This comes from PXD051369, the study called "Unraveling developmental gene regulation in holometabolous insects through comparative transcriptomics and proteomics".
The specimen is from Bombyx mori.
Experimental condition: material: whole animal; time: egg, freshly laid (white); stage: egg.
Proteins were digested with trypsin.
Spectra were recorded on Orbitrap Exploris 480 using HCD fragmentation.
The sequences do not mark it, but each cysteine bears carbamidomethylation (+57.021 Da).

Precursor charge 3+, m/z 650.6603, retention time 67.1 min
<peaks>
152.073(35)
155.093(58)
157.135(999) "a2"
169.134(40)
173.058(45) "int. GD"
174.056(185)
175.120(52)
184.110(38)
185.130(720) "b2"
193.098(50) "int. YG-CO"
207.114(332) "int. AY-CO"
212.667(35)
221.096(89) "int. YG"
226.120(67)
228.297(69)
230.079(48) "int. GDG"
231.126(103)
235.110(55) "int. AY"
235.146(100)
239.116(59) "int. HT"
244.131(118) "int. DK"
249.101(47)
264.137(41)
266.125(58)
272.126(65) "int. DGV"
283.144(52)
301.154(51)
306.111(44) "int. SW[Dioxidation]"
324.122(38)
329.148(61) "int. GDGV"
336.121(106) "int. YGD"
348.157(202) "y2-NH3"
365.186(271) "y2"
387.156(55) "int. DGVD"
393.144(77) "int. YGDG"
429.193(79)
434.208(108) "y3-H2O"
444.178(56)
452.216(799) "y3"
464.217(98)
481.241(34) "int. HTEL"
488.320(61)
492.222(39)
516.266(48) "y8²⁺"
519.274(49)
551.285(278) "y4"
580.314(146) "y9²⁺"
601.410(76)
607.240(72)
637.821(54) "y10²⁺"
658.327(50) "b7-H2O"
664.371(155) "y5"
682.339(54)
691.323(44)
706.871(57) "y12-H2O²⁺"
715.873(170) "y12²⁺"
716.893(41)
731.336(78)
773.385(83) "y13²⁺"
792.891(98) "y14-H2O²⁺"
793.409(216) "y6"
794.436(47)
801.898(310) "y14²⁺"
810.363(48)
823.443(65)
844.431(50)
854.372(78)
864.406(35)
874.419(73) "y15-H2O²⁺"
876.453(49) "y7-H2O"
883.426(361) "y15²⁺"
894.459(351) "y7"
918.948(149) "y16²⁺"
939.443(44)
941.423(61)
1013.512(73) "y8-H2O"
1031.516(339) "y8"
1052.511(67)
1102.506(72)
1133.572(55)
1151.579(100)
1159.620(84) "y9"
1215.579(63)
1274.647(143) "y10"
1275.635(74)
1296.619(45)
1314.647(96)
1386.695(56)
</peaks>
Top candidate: IAYGDGVDKHTELVSW[Dioxidation]K
Confidence in the match: highly likely, 90%
Alternatives: none
Modifications: dioxidation on W16; Elemental formula: C87H132N22O29; Theoretical neutral mass: 1948.9531 Da; Precursor mass error: +3.1 ppm; Intensity explained: 73%; Bond coverage: 14 of 16; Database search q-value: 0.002; Residues the ladder does not order: G6-V7, W16-K17